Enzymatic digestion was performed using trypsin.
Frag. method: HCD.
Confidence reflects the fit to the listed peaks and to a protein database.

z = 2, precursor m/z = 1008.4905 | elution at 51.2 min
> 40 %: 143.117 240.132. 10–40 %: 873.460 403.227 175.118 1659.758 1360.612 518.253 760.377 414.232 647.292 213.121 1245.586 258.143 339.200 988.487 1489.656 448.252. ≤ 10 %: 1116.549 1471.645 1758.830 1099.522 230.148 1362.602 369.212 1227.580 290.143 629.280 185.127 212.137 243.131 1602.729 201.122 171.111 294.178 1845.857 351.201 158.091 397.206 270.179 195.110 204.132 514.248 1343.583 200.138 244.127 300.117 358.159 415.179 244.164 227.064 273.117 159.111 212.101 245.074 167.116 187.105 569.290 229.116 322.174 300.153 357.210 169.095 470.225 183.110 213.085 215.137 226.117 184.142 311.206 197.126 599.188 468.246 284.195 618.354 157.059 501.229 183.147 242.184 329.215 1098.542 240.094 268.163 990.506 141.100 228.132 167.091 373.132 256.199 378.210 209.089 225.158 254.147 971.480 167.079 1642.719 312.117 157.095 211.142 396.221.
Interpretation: [+57.0215]-LSVGLEDEQDLLEDLDR - high, 85%
Modified residues: carbamidomethylation on the N-terminus; Formula: C84H138N22O35; Calculated mass: 2014.9695 Da; Precursor mass error: -1.5 ppm; Bonds covered: 16 of 16; Precursor neutral mass: 2014.966 Da
Explained peaks:
175.12 y1
290.14 y2
403.23 y3
518.25 y4
647.29 y5
760.38 y6
873.46 y7
988.49 y8
1116.55 y9
1245.59 y10
1360.61 y11
1489.66 y12
1602.73 y13
1659.76 y14
1758.83 y15
1845.86 y16
171.11 b1
258.14 b2
357.21 b3
414.23 b4
158.09 y1-17
273.12 y2-17
501.23 y4-17
629.28 y5-18
1098.54 y9-18
1099.52 y9-17
1227.58 y10-18
1343.58 y11-17
1471.65 y12-18
1642.72 y14-17
240.13 b2-18
339.20 b3-18
396.22 b4-18
143.12 a1
230.15 a2
329.22 a3
157.10 internal VG
159.11 internal SV-28
169.10 internal SV-18
187.11 internal SV
201.12 internal DL-28
215.14 internal LE-28
226.12 internal SVG-18
227.06 internal ED-18
229.12 internal DL
243.13 internal LE
244.13 internal SVG
245.07 internal ED
270.18 internal VGL
300.15 internal GLE
358.16 internal LED
373.13 internal DEQ
415.18 internal GLED